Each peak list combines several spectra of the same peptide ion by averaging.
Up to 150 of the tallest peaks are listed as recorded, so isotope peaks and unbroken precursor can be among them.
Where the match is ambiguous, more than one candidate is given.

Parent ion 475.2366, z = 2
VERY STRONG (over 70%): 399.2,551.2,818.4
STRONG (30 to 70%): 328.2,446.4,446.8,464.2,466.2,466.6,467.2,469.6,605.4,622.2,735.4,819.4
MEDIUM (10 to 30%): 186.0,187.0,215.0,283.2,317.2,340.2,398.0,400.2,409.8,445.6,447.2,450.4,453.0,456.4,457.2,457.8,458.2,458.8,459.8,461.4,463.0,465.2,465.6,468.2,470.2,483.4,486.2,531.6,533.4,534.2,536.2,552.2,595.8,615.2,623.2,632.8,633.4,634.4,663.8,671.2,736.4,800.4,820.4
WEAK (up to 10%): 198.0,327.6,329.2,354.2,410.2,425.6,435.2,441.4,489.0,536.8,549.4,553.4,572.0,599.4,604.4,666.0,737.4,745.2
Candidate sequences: {"DVLASM(ox)GQL": "99%"}
Modifications: oxidation on M6 | Bonds covered: 6 of 8 | Protein: Myosin regulatory light chain 2, skeletal muscle isoform A (mylpfa, O93409) | Position in protein: 53-61 | Organism: Danio rerio
Fragment annotation: 317.2 = y3 | 464.2 = y4 | 551.2 = y5 | 622.2 = y6 | 735.4 = y7 | 215.0 = b2 | 328.2 = b3 | 399.2 = b4 | 486.2 = b5 | 818.4 = b8 | 800.4 = b8-H2O | 466.2 = prec-H2O++ | 400.2 = b4 isotope | 552.2 = y5 isotope | 623.2 = y6 isotope | 819.4 = b8 isotope

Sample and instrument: The sample is from Danio rerio. Spectra were acquired by CID fragmentation. Fragment tolerance: 0.5 m/z.